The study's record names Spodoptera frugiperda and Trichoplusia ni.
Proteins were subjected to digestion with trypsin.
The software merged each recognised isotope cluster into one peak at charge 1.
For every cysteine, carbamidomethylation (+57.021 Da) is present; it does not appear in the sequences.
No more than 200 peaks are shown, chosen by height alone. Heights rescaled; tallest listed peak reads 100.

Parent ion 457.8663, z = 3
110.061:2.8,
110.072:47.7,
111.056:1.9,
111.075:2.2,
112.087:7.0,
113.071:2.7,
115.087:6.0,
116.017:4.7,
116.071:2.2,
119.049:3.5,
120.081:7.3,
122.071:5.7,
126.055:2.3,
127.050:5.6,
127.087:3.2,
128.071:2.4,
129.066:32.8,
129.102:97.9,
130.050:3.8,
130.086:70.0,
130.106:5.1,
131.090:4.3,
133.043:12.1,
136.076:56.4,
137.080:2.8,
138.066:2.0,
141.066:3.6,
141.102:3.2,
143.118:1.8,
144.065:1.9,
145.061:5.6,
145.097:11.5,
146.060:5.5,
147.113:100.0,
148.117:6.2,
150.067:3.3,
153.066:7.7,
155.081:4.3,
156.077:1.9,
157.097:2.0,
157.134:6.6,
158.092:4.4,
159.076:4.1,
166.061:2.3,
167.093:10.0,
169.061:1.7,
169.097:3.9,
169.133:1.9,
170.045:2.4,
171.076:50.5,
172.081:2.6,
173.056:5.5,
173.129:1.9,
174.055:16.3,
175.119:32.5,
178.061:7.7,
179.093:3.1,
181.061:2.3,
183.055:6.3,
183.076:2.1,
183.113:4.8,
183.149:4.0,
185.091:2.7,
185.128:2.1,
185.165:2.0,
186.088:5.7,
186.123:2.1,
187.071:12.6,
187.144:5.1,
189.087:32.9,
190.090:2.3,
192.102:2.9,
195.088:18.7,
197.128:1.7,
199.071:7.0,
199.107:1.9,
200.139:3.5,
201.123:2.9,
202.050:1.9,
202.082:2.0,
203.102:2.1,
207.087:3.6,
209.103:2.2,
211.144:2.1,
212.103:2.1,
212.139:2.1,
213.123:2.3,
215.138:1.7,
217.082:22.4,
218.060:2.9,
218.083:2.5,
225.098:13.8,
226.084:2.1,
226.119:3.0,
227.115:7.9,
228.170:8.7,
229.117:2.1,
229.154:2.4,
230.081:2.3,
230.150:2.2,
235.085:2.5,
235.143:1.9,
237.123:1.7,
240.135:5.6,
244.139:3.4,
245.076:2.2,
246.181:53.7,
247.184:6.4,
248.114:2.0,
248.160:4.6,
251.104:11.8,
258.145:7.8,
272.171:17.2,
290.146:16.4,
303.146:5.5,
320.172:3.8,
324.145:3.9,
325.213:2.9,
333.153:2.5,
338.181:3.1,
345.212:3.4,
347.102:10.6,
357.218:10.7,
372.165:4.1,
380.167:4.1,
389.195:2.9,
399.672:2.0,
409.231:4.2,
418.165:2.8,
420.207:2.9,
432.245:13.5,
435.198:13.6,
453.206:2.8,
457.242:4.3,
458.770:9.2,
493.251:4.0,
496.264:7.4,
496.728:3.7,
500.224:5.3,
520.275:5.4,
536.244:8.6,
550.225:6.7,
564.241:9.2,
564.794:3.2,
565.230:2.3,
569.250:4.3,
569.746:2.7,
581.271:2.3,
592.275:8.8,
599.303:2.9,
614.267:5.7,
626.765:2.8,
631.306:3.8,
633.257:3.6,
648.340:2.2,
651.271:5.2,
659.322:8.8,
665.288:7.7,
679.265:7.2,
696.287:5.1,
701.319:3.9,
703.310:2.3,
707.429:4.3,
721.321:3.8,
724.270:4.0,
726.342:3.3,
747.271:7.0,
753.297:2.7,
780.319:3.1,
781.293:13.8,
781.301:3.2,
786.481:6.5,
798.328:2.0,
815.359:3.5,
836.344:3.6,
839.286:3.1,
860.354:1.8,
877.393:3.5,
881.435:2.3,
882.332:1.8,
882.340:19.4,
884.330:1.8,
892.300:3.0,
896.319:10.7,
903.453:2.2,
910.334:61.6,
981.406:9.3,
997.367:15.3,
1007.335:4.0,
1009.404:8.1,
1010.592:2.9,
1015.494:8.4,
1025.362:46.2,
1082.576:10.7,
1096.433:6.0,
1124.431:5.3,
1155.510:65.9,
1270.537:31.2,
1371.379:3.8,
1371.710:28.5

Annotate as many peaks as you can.
112.087: immonium R-NH3
129.102: y1-H2O
130.086: y1-NH3
130.106: y1-H2O iso1
131.090: y1-NH3 iso1
133.043: immonium C(cam)
136.076: immonium Y
137.080: immonium Y iso1
147.113: y1
148.117: y1 iso1
189.087: a2
190.090: a2 iso1
199.071: b2-H2O
217.082: b2
218.083: b2 iso1
228.170: y2-H2O
229.154: y2-NH3
246.181: y2
247.184: y2 iso1
347.102: int ECG
432.245: y4
435.198: int DYR
496.728: y8++
536.244: b4
550.225: int DYRD
564.241: int YRDE
569.250: y9-H2O++
592.275: y5
626.765: y10-H2O++
633.257: b5-H2O
651.271: b5
703.310: y6-H2O
721.321: y6
780.319: b6
836.344: y7
997.367: b8
1155.510: y9
1270.537: y10

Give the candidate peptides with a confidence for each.
TDYRDECGEVK
Confidence: very high, 99%

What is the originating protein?
SFRICE_026546 (SFRICE_026546, A0A2H1W793, Spodoptera frugiperda), residues 248 to 258; number of other genes with the same peptide: 2.

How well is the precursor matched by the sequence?
That is an error of -0.1 ppm, since the calculated m/z is 457.8664.